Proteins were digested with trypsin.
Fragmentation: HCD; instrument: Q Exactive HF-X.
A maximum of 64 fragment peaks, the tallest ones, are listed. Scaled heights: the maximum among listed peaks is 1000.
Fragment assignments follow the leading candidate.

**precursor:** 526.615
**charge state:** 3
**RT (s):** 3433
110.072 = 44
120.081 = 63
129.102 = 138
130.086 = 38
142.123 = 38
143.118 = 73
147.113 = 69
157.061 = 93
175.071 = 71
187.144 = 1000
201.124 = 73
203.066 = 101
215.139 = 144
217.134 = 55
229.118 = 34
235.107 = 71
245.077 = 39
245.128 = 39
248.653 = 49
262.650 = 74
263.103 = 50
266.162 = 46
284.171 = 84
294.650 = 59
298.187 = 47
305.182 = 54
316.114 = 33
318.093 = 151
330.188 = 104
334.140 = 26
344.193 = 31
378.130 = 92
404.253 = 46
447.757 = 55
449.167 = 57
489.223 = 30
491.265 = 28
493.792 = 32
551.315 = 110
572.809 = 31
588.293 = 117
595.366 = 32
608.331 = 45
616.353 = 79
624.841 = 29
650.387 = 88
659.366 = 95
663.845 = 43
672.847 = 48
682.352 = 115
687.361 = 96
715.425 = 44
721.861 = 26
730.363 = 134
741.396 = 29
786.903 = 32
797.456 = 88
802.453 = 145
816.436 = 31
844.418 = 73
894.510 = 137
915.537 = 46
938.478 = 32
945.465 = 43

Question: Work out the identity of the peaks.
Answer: 187.144 is a2 | 802.453 is y8 | 215.139 is b2 | 129.102 is y1-18 | 682.352 is y13^2+ | 378.130 is DFD internal | 616.353 is y6 | 201.124 is y2-17 | 147.113 is y1 | 120.081 is immonium F | 449.167 is DFDA internal | 915.537 is y9 | 715.425 is y7 | 130.086 is y1-17 | 493.792 is y10^2+ | 624.841 is y12^2+ | 334.140 is FDA internal

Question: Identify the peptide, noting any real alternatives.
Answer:
1) TLDFDALSVGQRGAK [almost certain]

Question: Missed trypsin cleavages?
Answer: 1 missed: after R12.

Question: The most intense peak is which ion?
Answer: The m/z 187.144 peak is a2, meaning the first 2 residues (TL), charge 1+, minus CO.

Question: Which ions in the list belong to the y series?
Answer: y1, y6, y7, y8, y9, y10, y12 and y13.